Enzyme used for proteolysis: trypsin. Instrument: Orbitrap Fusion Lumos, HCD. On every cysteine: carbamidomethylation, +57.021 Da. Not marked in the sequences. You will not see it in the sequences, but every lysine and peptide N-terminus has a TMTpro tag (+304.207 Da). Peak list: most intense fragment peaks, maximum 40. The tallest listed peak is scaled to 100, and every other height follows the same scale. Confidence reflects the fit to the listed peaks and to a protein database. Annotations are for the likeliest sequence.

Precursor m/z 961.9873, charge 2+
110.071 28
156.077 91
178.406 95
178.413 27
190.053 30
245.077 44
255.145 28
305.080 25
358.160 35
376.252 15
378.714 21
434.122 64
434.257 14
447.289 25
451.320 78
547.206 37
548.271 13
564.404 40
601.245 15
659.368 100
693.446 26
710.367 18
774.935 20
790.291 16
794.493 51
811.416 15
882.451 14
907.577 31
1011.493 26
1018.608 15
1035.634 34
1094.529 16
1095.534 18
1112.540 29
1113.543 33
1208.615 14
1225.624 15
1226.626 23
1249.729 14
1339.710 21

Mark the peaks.
ion	m/z
y1 +H	156.08
y2 +V	255.15
b1 +E	434.26
b3 +FE	710.37
b4 +T	811.42
b5 +A	882.45
b6 +E	1011.49
b7 +T	1112.54
b8 +L	1225.62
y10-NH3	1095.53
y10-NH3++	548.27
b7-H2O	1094.53
imm(H)	110.07
b7 iso1	1113.54

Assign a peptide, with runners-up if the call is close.
EFETAETLLNSEVH
Confidence: 99%

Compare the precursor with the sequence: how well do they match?
The mass error is +0.3 ppm, as the calculated m/z is 961.9870.

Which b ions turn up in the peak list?
b1, b3, b4, b5, b6, b7 and b8.

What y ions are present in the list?
y1 and y2.